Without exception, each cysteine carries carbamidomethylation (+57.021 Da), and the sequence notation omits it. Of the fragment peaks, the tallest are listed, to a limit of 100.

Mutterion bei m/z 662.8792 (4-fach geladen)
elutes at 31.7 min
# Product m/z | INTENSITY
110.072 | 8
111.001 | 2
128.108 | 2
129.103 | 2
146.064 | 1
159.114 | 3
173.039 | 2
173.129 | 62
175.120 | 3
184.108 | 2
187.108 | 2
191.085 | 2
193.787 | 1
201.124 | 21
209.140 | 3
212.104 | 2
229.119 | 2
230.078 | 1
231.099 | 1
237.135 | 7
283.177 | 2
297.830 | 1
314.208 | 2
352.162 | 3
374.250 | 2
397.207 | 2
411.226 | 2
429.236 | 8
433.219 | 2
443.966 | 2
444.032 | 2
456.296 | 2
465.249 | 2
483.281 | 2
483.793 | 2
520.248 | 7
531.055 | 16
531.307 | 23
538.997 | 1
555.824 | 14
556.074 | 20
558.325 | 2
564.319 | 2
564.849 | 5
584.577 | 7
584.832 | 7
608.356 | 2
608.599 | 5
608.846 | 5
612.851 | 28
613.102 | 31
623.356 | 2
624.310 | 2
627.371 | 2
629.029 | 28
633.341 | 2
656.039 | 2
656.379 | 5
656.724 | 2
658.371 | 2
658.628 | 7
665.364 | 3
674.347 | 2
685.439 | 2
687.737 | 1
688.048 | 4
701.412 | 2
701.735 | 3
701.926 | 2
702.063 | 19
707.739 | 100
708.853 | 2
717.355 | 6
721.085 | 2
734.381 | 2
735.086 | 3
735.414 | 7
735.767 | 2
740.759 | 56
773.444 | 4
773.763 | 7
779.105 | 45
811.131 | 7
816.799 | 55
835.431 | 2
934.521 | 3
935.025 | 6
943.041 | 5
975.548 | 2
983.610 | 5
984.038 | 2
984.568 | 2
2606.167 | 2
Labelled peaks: y1 +R 175.120, y3 +KA 374.250, y10^2 564.849, y13^2 +SSV 701.412, y18^2 943.041, y18^3 629.029, y20^3 +HV 707.739, y21^3 +V 740.759, y22^3 +D 779.105, y22^4 584.577, y23^3 +L 816.799, y23^4 612.851, b2 +SI 201.124, b3 +L 314.208, b4 +D 429.236, b6 +VH 665.364, b20^3 688.048, y18-NH3^2 934.521, b4-H2O 411.226, a2 173.129, p-H2O^4 658.371, p-NH3^4 658.628, int. SV-CO 159.114, int. SV 187.108, int. VH-CO 209.140, int. LD 229.119, int. VH 237.135, int. PGK 283.177, int. DVH 352.162, int. LDVH 465.249, imm H 110.072, y22^4 M+1 584.832, y23^4 M+1 613.102, y18-NH3^2 M+1 935.025
Peptide: SILDVHVNVGGRSSVPGKMKGRKAR
Confidence: 0.90
PTMs: none
Mass error: +2.3 ppm
Matched intensity: 70%
Backbone bonds with an ion: 11 of 24
Protein match: Tyrosine aminotransferase (TAT, P17735)
Location: 16-40
Protein's organism: Homo sapiens

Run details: In terms of species, the sample is from Homo sapiens. Fragmented by HCD.